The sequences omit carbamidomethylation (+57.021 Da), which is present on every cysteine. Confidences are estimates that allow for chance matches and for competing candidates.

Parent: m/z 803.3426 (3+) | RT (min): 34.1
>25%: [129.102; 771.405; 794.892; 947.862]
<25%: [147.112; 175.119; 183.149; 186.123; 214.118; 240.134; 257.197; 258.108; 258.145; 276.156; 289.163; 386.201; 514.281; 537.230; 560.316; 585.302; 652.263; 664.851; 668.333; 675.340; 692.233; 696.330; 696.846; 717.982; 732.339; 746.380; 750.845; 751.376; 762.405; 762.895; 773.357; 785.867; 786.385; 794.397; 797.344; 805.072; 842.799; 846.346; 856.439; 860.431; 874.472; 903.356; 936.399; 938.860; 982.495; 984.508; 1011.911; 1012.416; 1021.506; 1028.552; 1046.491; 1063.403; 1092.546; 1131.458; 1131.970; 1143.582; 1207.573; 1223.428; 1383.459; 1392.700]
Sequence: AGEKKPLEATCCCGGHDTCEK [0.99]
Calculated mass: 2407.0025 Da
Precursor mass error: +1.4 ppm
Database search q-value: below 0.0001
Assigned peaks:
129.102,y1-H2O
947.862,y16++
1012.416,y17++ isotope
797.344,precursor-H2O+++
1011.911,y17++
1223.428,y10
537.230,y4
147.112,y1
903.356,y8
1063.403,y9
652.263,y5
692.233,y11++
1131.970,y19-NH3++
1383.459,y11
938.860,y16-H2O++
936.399,b17++
258.145,y2-H2O
258.108,b3
846.346,y7
842.799,y14++
386.201,b4
276.156,y2
1131.458,b20++
Further peaks fit a co-eluting peptide: NVGKDAM[Oxidation]KADGTINR (2+, m/z 803.41): y1 175.119, b2 214.118, y2 289.163, y5 560.316, b6 585.302, y6 675.340, b7 732.339, y7 746.380, b8 860.431, y8 874.472, y9 1021.506, b10 1046.491, y10 1092.546, y11 1207.573, y13 1392.700

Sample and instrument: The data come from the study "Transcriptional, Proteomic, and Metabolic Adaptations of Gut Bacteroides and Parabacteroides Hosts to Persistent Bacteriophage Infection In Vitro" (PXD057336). Digest: trypsin. The fragmentation method was HCD, and the measurements were made on Orbitrap Exploris 480.